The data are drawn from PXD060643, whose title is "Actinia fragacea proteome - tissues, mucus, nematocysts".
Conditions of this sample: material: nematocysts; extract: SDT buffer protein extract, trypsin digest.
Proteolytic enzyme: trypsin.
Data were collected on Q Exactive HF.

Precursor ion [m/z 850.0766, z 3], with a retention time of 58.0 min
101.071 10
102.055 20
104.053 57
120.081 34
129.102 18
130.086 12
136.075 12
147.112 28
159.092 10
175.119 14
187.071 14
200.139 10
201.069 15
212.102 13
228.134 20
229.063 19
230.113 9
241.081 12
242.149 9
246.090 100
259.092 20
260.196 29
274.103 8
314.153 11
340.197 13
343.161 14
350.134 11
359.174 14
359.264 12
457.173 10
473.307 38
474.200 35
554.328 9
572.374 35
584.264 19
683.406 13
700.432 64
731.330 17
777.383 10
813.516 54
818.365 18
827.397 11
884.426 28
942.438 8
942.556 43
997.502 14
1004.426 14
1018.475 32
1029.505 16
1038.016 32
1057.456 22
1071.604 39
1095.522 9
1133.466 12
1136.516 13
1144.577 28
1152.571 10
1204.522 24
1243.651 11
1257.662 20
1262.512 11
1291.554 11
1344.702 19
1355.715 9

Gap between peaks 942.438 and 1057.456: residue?
The separation is 115.018, consistent with aspartate (D) at residue mass 115.027.

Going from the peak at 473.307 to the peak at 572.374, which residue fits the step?
The gap equals 99.067 and corresponds to valine (V), which has a residue mass of 99.068.

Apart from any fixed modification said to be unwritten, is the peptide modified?
None.

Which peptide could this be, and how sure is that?
MNIDPNKEDFSGEEEIQVNVIK
Assignment confidence: 99%

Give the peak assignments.
147.11 y1; 260.20 y2; 359.26 y3; 473.31 y4; 572.37 y5; 700.43 y6; 813.52 y7; 942.56 y8; 1071.60 y9; 1257.66 y11; 1344.70 y12; 1038.02 y18++; 1095.52 y19++; 246.09 b2; 359.17 b3; 474.20 b4; 942.44 b8; 1057.46 b9; 1204.52 b10; 1291.55 b11; 129.10 y1-H2O; 130.09 y1-NH3; 683.41 y6-NH3; 1029.51 y18-NH3++; 229.06 b2-NH3; 457.17 b4-NH3; 1136.52 b20-NH3++; 187.07 int(GE); 200.14 int(NI-CO); 212.10 int(PN); 228.13 int(NI); 241.08 int(EE-H2O); 242.15 int(IQ); 259.09 int(EE); 274.10 int(SGE); 340.20 int(PNK); 343.16 int(NID); 350.13 int(DFS); 584.26 int(PNKED); 731.33 int(PNKEDF); 101.07 imm. Q; 102.06 imm. E; 104.05 imm. M; 120.08 imm. F

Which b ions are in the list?
b2, b3, b4, b8, b9, b10 and b11.

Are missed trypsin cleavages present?
Number missed: 1, directly after K7.

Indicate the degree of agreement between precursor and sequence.
The computed m/z is 850.0794; the error is therefore -3.3 ppm.